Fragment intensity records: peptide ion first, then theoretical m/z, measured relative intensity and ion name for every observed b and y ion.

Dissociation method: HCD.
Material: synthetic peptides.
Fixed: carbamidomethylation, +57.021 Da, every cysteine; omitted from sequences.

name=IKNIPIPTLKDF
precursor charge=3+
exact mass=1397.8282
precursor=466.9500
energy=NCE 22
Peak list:
166.086 = 10 [y1]
242.186 = 20 [b2]
283.687 = 250 [b5^2]
340.229 = 130 [b6^2]
360.700 = 1000 [y6^2]
409.208 = 30 [y3]
469.313 = 60 [b4]
522.292 = 30 [y4]
566.366 = 290 [b5]
623.340 = 50 [y5]
679.450 = 180 [b6]
720.393 = 540 [y6]
$$$$

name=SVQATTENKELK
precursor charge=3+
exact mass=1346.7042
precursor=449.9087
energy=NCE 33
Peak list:
147.113 = 1000 [y1]
187.108 = 781 [b2]
260.197 = 984 [y2]
315.166 = 109 [b3]
316.192 = 47 [y5^2]
380.714 = 62 [y6^2]
389.239 = 297 [y3]
431.237 = 500 [y7^2]
481.761 = 484 [y8^2]
487.251 = 47 [b5]
517.334 = 125 [y4]
581.309 = 156 [y10^2]
631.377 = 641 [y5]
760.420 = 703 [y6]
861.468 = 844 [y7]
962.515 = 844 [y8]
1033.552 = 234 [y9]
$$$$

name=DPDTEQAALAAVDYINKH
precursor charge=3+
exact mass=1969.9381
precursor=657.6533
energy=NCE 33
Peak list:
156.077 = 820 [y1]
213.087 = 680 [b2]
284.172 = 250 [y2]
328.114 = 690 [b3]
337.685 = 230 [y5^2]
395.198 = 190 [y6^2]
398.215 = 570 [y3]
429.162 = 270 [b4]
444.732 = 250 [y7^2]
480.251 = 260 [y8^2]
511.299 = 360 [y4]
515.769 = 310 [y9^2]
558.204 = 170 [b5]
572.311 = 150 [y10^2]
607.830 = 130 [y11^2]
643.349 = 190 [y12^2]
674.362 = 480 [y5]
686.263 = 270 [b6]
707.378 = 160 [y13^2]
757.300 = 530 [b7]
771.899 = 120 [y14^2]
789.389 = 930 [y6]
822.423 = 110 [y15^2]
828.337 = 1000 [b8]
879.936 = 110 [y16^2]
888.457 = 530 [y7]
941.421 = 380 [b9]
959.495 = 640 [y8]
1012.458 = 180 [b10]
1030.532 = 620 [y9]
1083.495 = 90 [b11]
1143.616 = 240 [y10]
1214.653 = 150 [y11]
1285.690 = 80 [y12]
$$$$

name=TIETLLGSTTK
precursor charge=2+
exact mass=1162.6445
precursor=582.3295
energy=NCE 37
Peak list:
147.113 = 190 [y1]
215.139 = 1000 [b2]
248.160 = 320 [y2]
344.182 = 330 [b3]
349.208 = 310 [y3]
436.240 = 290 [y4]
445.229 = 60 [b4]
493.262 = 930 [y5]
558.313 = 20 [b5]
606.346 = 620 [y6]
719.430 = 240 [y7]
820.477 = 320 [y8]
949.520 = 580 [y9]
1062.604 = 10 [y10]
$$$$

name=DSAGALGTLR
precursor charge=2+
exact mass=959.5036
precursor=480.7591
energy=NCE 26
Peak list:
175.119 = 30 [y1]
203.066 = 200 [b2]
274.103 = 50 [b3]
280.182 = 20 [y5^2]
288.203 = 20 [y2]
315.700 = 20 [y6^2]
331.125 = 130 [b4]
344.211 = 10 [y7^2]
379.730 = 70 [y8^2]
389.251 = 60 [y3]
402.162 = 220 [b5]
423.246 = 10 [y9^2]
446.272 = 790 [y4]
515.246 = 80 [b6]
559.356 = 680 [y5]
630.393 = 260 [y6]
687.415 = 1000 [y7]
758.452 = 440 [y8]
$$$$

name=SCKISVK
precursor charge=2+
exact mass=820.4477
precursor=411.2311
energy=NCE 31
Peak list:
147.113 = 1000 [y1]
246.181 = 180 [y2]
248.070 = 500 [b2]
333.213 = 550 [y3]
367.715 = 540 [y6^2]
376.165 = 60 [b3]
446.297 = 590 [y4]
489.249 = 210 [b4]
574.392 = 990 [y5]
576.281 = 190 [b5]
675.349 = 60 [b6]
734.423 = 150 [y6]
$$$$

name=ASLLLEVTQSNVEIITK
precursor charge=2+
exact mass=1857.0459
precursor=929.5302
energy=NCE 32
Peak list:
147.113 = 110 [y1]
159.076 = 20 [b2]
248.160 = 320 [y2]
272.160 = 630 [b3]
361.245 = 330 [y3]
385.245 = 500 [b4]
474.329 = 280 [y4]
498.329 = 160 [b5]
603.371 = 270 [y5]
627.371 = 190 [b6]
702.440 = 100 [y6]
726.440 = 70 [b7]
816.483 = 180 [y7]
827.487 = 20 [b8]
903.515 = 460 [y8]
1031.573 = 290 [y9]
1132.621 = 1000 [y10]
1231.689 = 630 [y11]
1255.689 = 30 [b12]
1360.732 = 660 [y12]
1473.816 = 390 [y13]
1586.900 = 20 [y14]
$$$$

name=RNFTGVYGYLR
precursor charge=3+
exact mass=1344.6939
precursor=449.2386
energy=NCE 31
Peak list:
175.119 = 160 [y1]
271.151 = 50 [b2]
288.203 = 110 [y2]
336.179 = 40 [y5^2]
418.220 = 60 [b3]
451.266 = 180 [y3]
508.288 = 1000 [y4]
519.267 = 40 [b4]
576.289 = 930 [b5]
671.351 = 780 [y5]
675.357 = 450 [b6]
770.420 = 20 [y6]
827.441 = 50 [y7]
$$$$

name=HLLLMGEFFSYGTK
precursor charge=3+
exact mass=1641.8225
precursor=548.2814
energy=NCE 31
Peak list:
147.113 = 390 [y1]
248.160 = 50 [y2]
251.150 = 250 [b2]
305.182 = 300 [y3]
364.234 = 260 [b3]
425.211 = 60 [y7^2]
468.245 = 220 [y4]
477.318 = 780 [b4]
555.277 = 860 [y5]
608.359 = 320 [b5]
665.380 = 360 [b6]
702.346 = 1000 [y6]
794.423 = 560 [b7]
849.414 = 600 [y7]
941.491 = 210 [b8]
1035.478 = 260 [y9]
$$$$

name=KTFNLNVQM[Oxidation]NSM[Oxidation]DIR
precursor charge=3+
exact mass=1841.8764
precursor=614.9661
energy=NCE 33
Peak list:
175.119 = 220 [y1]
230.150 = 50 [b2]
246.134 = 10 [b4^2]
288.203 = 1000 [y2]
302.676 = 20 [b5^2]
319.152 = 20 [y5^2]
359.698 = 90 [b6^2]
377.218 = 50 [b3]
403.230 = 130 [y3]
409.232 = 80 [b7^2]
449.691 = 30 [y7^2]
491.261 = 160 [b4]
513.721 = 30 [y8^2]
546.779 = 20 [b9^2]
550.265 = 170 [y4]
563.255 = 20 [y9^2]
604.345 = 300 [b5]
620.276 = 20 [y10^2]
637.297 = 270 [y5]
718.388 = 490 [b6]
751.340 = 380 [y6]
898.376 = 270 [y7]
945.515 = 60 [b8]
1026.434 = 80 [y8]
1125.503 = 10 [y9]
$$$$

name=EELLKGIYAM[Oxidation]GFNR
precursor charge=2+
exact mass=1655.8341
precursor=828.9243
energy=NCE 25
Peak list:
259.092 = 180 [b2]
372.177 = 480 [b3]
485.261 = 180 [b4]
586.798 = 240 [y10^2]
643.340 = 70 [y11^2]
699.882 = 360 [y12^2]
711.324 = 70 [y6]
764.403 = 60 [y13^2]
783.461 = 210 [b7]
874.388 = 430 [y7]
1044.493 = 1000 [y9]
1172.588 = 250 [y10]
$$$$

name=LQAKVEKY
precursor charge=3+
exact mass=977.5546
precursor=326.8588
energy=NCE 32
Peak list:
182.081 = 944 [y1]
242.150 = 139 [b2]
310.176 = 1000 [y2]
333.695 = 528 [y5^2]
369.213 = 111 [y6^2]
439.219 = 306 [y3]
538.287 = 667 [y4]
666.382 = 194 [y5]
737.419 = 56 [y6]
$$$$

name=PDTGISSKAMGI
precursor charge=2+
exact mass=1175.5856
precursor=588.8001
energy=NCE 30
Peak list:
132.102 = 170 [y1]
189.123 = 260 [y2]
213.087 = 1000 [b2]
314.135 = 360 [b3]
320.164 = 120 [y3]
371.156 = 300 [b4]
429.222 = 110 [b9^2]
484.240 = 330 [b5]
494.742 = 80 [b10^2]
519.296 = 150 [y5]
523.253 = 110 [b11^2]
571.272 = 90 [b6]
606.328 = 210 [y6]
658.304 = 60 [b7]
693.360 = 960 [y7]
786.399 = 100 [b8]
857.436 = 180 [b9]
863.466 = 470 [y9]
964.513 = 560 [y10]
988.477 = 150 [b10]
1045.498 = 120 [b11]
1079.540 = 340 [y11]
$$$$

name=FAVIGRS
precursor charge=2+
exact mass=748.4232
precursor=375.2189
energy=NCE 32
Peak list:
219.113 = 430 [b2]
262.151 = 50 [y2]
318.181 = 20 [b3]
319.172 = 340 [y3]
432.257 = 770 [y4]
531.325 = 1000 [y5]
602.362 = 580 [y6]
$$$$